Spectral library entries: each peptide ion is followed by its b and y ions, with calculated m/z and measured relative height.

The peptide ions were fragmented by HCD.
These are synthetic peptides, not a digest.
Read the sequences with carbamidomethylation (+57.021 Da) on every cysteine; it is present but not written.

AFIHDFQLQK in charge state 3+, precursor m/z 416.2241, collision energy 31
> moz 147.113 | ab 66 | ion y1+
> moz 219.113 | ab 12 | ion b2+
> moz 275.171 | ab 13 | ion y2+
> moz 292.645 | ab 4 | ion b5++
> moz 366.179 | ab 11 | ion b6++
> moz 388.255 | ab 17 | ion y3+
> moz 458.238 | ab 100 | ion y7++
> moz 514.780 | ab 21 | ion y8++
> moz 516.314 | ab 7 | ion y4+
> moz 584.283 | ab 8 | ion b5+
> moz 588.314 | ab 9 | ion y9++
> moz 663.382 | ab 12 | ion y5+
> moz 731.351 | ab 4 | ion b6+
> moz 778.409 | ab 40 | ion y6+
> moz 859.410 | ab 4 | ion b7+
> moz 915.468 | ab 14 | ion y7+

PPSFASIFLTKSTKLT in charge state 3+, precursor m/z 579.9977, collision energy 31
> moz 120.066 | ab 47 | ion y1+
> moz 195.113 | ab 8 | ion b2+
> moz 233.150 | ab 28 | ion y2+
> moz 282.145 | ab 8 | ion b3+
> moz 339.213 | ab 7 | ion y6++
> moz 361.245 | ab 7 | ion y3+
> moz 389.737 | ab 11 | ion y7++
> moz 429.213 | ab 7 | ion b4+
> moz 446.279 | ab 13 | ion y8++
> moz 462.292 | ab 5 | ion y4+
> moz 500.250 | ab 14 | ion b5+
> moz 519.813 | ab 8 | ion y9++
> moz 549.324 | ab 27 | ion y5+
> moz 576.355 | ab 5 | ion y10++
> moz 587.282 | ab 30 | ion b6+
> moz 619.871 | ab 5 | ion y11++
> moz 638.850 | ab 8 | ion b12++
> moz 655.390 | ab 9 | ion y12++
> moz 677.419 | ab 25 | ion y6+
> moz 689.374 | ab 7 | ion b13++
> moz 700.366 | ab 60 | ion b7+
> moz 728.924 | ab 7 | ion y13++
> moz 753.422 | ab 100 | ion b14++
> moz 772.440 | ab 21 | ion y14++
> moz 778.467 | ab 36 | ion y7+
> moz 809.964 | ab 57 | ion b15++
> moz 820.967 | ab 29 | ion y15++
> moz 847.435 | ab 46 | ion b8+
> moz 891.551 | ab 19 | ion y8+
> moz 960.519 | ab 15 | ion b9+
> moz 1038.619 | ab 12 | ion y9+
> moz 1061.567 | ab 12 | ion b10+

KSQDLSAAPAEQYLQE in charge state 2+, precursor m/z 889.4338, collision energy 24
> moz 276.119 | ab 43 | ion y2+
> moz 344.193 | ab 2 | ion b3+
> moz 389.203 | ab 17 | ion y3+
> moz 459.220 | ab 4 | ion b4+
> moz 485.254 | ab 1 | ion b10++
> moz 549.775 | ab 5 | ion b11++
> moz 552.266 | ab 8 | ion y4+
> moz 572.304 | ab 14 | ion b5+
> moz 613.804 | ab 21 | ion b12++
> moz 659.336 | ab 8 | ion b6+
> moz 680.325 | ab 6 | ion y5+
> moz 695.336 | ab 39 | ion b13++
> moz 730.373 | ab 24 | ion b7+
> moz 751.878 | ab 14 | ion b14++
> moz 801.410 | ab 100 | ion b8+
> moz 809.368 | ab 2 | ion y6+
> moz 815.907 | ab 12 | ion b15++
> moz 898.463 | ab 2 | ion b9+
> moz 969.500 | ab 8 | ion b10+
> moz 977.457 | ab 54 | ion y8+
> moz 1048.495 | ab 12 | ion y9+
> moz 1098.543 | ab 11 | ion b11+
> moz 1119.532 | ab 2 | ion y10+
> moz 1206.564 | ab 4 | ion y11+
> moz 1226.601 | ab 16 | ion b12+
> moz 1389.664 | ab 10 | ion b13+
> moz 1502.749 | ab 8 | ion b14+

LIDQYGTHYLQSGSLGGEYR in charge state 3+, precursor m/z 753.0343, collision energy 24
> moz 175.119 | ab 3 | ion y1+
> moz 227.175 | ab 30 | ion b2+
> moz 338.182 | ab 7 | ion y2+
> moz 342.202 | ab 10 | ion b3+
> moz 347.680 | ab 2 | ion y6++
> moz 463.222 | ab 2 | ion y9++
> moz 464.730 | ab 2 | ion b8++
> moz 470.261 | ab 5 | ion b4+
> moz 524.246 | ab 9 | ion y4+
> moz 527.252 | ab 3 | ion y10++
> moz 546.261 | ab 6 | ion b9++
> moz 581.268 | ab 48 | ion y5+
> moz 583.794 | ab 1 | ion y11++
> moz 602.803 | ab 4 | ion b10++
> moz 633.324 | ab 4 | ion b5+
> moz 666.833 | ab 10 | ion b11++
> moz 694.352 | ab 13 | ion y6+
> moz 710.349 | ab 5 | ion b12++
> moz 733.855 | ab 4 | ion y13++
> moz 738.859 | ab 3 | ion b13++
> moz 781.384 | ab 11 | ion y7+
> moz 782.376 | ab 9 | ion b14++
> moz 784.379 | ab 3 | ion y14++
> moz 812.889 | ab 21 | ion y15++
> moz 838.405 | ab 18 | ion y8+
> moz 838.918 | ab 1 | ion b15++
> moz 867.428 | ab 1 | ion b16++
> moz 894.421 | ab 21 | ion y16++
> moz 895.939 | ab 2 | ion b17++
> moz 925.437 | ab 29 | ion y9+
> moz 928.452 | ab 3 | ion b8+
> moz 958.450 | ab 9 | ion y17++
> moz 1015.964 | ab 100 | ion y18++
> moz 1053.496 | ab 12 | ion y10+
> moz 1072.506 | ab 7 | ion y19++
> moz 1091.516 | ab 5 | ion b9+
> moz 1166.580 | ab 5 | ion y11+
> moz 1204.600 | ab 7 | ion b10+
> moz 1329.643 | ab 3 | ion y12+
> moz 1332.658 | ab 3 | ion b11+

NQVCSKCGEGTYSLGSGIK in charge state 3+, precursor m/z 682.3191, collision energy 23
> moz 243.109 | ab 44 | ion b2+
> moz 342.177 | ab 22 | ion b3+
> moz 461.272 | ab 11 | ion y5+
> moz 532.218 | ab 11 | ion b9++
> moz 611.253 | ab 6 | ion b11++
> moz 661.388 | ab 22 | ion y7+
> moz 772.375 | ab 17 | ion y15++
> moz 824.451 | ab 22 | ion y8+
> moz 852.390 | ab 67 | ion y16++
> moz 901.924 | ab 100 | ion y17++
> moz 982.520 | ab 11 | ion y10+

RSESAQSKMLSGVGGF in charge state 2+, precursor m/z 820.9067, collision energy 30
> moz 166.086 | ab 33 | ion y1+
> moz 223.108 | ab 27 | ion y2+
> moz 280.129 | ab 53 | ion y3+
> moz 379.198 | ab 27 | ion y4+
> moz 436.219 | ab 27 | ion y5+
> moz 503.243 | ab 13 | ion b9++
> moz 523.251 | ab 40 | ion y6+
> moz 559.785 | ab 33 | ion b10++
> moz 603.301 | ab 27 | ion b11++
> moz 631.812 | ab 40 | ion b12++
> moz 636.335 | ab 27 | ion y7+
> moz 681.346 | ab 100 | ion b13++
> moz 709.856 | ab 33 | ion b14++
> moz 738.367 | ab 33 | ion b15++
> moz 1005.478 | ab 40 | ion b9+
> moz 1118.562 | ab 40 | ion b10+
> moz 1205.594 | ab 20 | ion b11+
> moz 1262.616 | ab 7 | ion b12+

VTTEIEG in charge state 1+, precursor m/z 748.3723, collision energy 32
> moz 201.123 | ab 38 | ion b2+
> moz 205.082 | ab 12 | ion y2+
> moz 302.171 | ab 10 | ion b3+
> moz 318.166 | ab 21 | ion y3+
> moz 431.214 | ab 100 | ion b4+
> moz 544.298 | ab 17 | ion b5+
> moz 548.256 | ab 5 | ion y5+
> moz 673.340 | ab 4 | ion b6+

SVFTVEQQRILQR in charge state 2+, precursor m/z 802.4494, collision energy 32
> moz 175.119 | ab 100 | ion y1+
> moz 187.108 | ab 46 | ion b2+
> moz 303.178 | ab 13 | ion y2+
> moz 334.176 | ab 33 | ion b3+
> moz 416.262 | ab 25 | ion y3+
> moz 435.224 | ab 39 | ion b4+
> moz 471.286 | ab 98 | ion y7++
> moz 529.346 | ab 37 | ion y4+
> moz 585.341 | ab 11 | ion y9++
> moz 635.865 | ab 13 | ion y10++
> moz 709.399 | ab 23 | ion y11++
> moz 1070.607 | ab 13 | ion y8+
> moz 1075.553 | ab 25 | ion b9+
> moz 1188.637 | ab 12 | ion b10+
> moz 1301.721 | ab 10 | ion b11+
> moz 1429.780 | ab 59 | ion b12+

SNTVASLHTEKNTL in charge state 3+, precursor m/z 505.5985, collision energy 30
> moz 132.102 | ab 5 | ion y1+
> moz 202.082 | ab 48 | ion b2+
> moz 233.150 | ab 10 | ion y2+
> moz 303.130 | ab 14 | ion b3+
> moz 347.193 | ab 3 | ion y3+
> moz 421.722 | ab 15 | ion y7++
> moz 456.233 | ab 8 | ion b9++
> moz 473.235 | ab 4 | ion b5+
> moz 475.287 | ab 3 | ion y4+
> moz 478.264 | ab 10 | ion y8++
> moz 521.780 | ab 23 | ion y9++
> moz 557.299 | ab 100 | ion y10++
> moz 604.330 | ab 6 | ion y5+
> moz 606.833 | ab 41 | ion y11++
> moz 657.357 | ab 42 | ion y12++
> moz 705.378 | ab 16 | ion y6+
> moz 842.437 | ab 15 | ion y7+
> moz 911.458 | ab 5 | ion b9+
> moz 1042.553 | ab 3 | ion y9+
> moz 1113.590 | ab 6 | ion y10+